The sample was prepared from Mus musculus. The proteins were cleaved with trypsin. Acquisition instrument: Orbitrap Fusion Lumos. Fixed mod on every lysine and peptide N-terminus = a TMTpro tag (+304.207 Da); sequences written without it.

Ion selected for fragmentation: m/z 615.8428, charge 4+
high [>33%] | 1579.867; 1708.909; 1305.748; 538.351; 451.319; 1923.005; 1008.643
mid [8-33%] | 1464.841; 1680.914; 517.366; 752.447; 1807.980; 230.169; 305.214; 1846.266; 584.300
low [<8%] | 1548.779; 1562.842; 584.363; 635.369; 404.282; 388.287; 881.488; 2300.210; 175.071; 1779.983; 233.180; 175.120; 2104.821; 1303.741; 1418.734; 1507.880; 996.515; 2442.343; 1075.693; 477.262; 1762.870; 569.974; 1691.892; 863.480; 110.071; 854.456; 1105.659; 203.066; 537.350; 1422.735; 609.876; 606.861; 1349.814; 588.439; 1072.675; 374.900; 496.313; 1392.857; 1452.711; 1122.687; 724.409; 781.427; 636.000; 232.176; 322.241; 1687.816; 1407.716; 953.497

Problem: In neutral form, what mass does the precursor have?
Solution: The value is 2459.342 Da, the product of (m/z − 1.00728) and 4.

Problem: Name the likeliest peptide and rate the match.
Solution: RKDNLNDDEVDSK (confidence 0.99)

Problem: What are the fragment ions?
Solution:
ion	m/z
internal-DS-CO	175.071
internal-DS	203.066
tag ion	305.214
b4+++	374.900
y1+	451.319
b3-NH3++	496.313
y2+	538.351
b5-NH3++	609.876
y3-H2O+	635.369
b7-NH3++	724.409
y4+	752.447
b8-H2O++	781.427
y5-H2O+	863.480
y5+	881.488
b11-NH3++	953.497
y6+	996.515
b3+	1008.643
b4-NH3+	1105.659
b4+	1122.687
b6+	1349.814
y10+	1452.711
b7+	1464.841
b8-NH3+	1562.842
b8+	1579.867
a9+	1680.914
b9-NH3+	1691.892
b9+	1708.909
a10+	1779.983
b10+	1807.980
b11+	1923.005

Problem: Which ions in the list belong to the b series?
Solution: b3, b4, b6, b7, b8, b9, b10 and b11.

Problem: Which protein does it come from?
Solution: Tyrosine-protein kinase Lyn (Lyn, P25911), residues 8 to 20.